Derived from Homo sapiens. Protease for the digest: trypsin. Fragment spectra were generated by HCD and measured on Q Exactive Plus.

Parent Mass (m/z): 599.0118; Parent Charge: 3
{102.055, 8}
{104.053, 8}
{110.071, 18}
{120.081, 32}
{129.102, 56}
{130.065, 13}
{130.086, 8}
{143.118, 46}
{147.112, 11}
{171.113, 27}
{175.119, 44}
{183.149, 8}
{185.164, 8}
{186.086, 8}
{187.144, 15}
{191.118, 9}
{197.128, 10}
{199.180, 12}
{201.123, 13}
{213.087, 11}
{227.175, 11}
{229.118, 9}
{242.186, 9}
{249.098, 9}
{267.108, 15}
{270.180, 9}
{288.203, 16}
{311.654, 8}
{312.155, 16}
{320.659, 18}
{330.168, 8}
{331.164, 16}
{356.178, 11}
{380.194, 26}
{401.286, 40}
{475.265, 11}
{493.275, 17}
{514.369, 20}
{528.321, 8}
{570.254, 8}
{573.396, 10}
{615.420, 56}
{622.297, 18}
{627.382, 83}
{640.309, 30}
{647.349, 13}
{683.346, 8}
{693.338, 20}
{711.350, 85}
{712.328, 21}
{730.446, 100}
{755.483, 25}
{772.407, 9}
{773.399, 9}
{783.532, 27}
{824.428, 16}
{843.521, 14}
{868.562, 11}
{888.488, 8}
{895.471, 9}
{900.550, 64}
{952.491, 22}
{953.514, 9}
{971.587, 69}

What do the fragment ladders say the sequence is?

The precursor at m/z 599.0118 with charge 3+ has a neutral mass of 1794.014 Da.

With water plus a proton (19.018) as the starting point, the y ladder from the C-terminus reads:
y1 175.119: +156.101 = R
y2 288.203: +113.084 = L/I
y3 401.286: +113.083 = L/I
y4 514.369: +113.083 = L/I
y5 615.420: +101.051 = T
y6 730.446: +115.026 = D
y7 843.521: +113.075 = L/I
y8 900.550: +57.029 = G
y9 971.587: +71.037 = A
End of the y ladder to MH+: 823.43 = an open gap

Reading the b ions from the N-terminus, with a proton (1.007) as the start:
b2 267.108: +266.101 = a gap that fits E + H (order open)
b3 380.194: +113.086 = L/I
b4 493.275: +113.081 = L/I
b5 640.309: +147.034 = M(+15.99)
b6 711.350: +71.041 = A
b7 824.428: +113.078 = L/I
b8 895.471: +71.043 = A
b9 952.491: +57.020 = G

Result: [266.101 Da]LLM(ox)ALAGLDTLLLR, incomplete where a mass is shown. L = Leu or Ile.

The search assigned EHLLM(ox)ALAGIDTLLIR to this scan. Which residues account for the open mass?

EH weighs 266.102, for the gap of 266.101.
The peptide's calculated mass is 1794.007 Da.

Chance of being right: 0.99
Labelled peaks:
  175.119 y1
  288.203 y2
  401.286 y3
  514.369 y4
  615.420 y5
  730.446 y6
  843.521 y7
  900.550 y8
  971.587 y9
  267.108 b2
  380.194 b3
  493.275 b4
  640.309 b5
  320.659 b5++
  711.350 b6
  356.178 b6++
  824.428 b7
  895.471 b8
  952.491 b9
  249.098 b2-H2O
  475.265 b4-H2O
  622.297 b5-H2O
  311.654 b5-H2O++
  647.349 b6-CH4SO
  693.338 b6-H2O
  888.488 b9-CH4SO
  102.055 a1
  143.118 int GI-CO
  171.113 int GI
  199.180 int LL-CO
  201.123 int ID-CO
  227.175 int LL
  229.118 int ID
  312.155 int IDT-H2O
  330.168 int IDT
  104.053 imm(M)
  110.071 imm(H)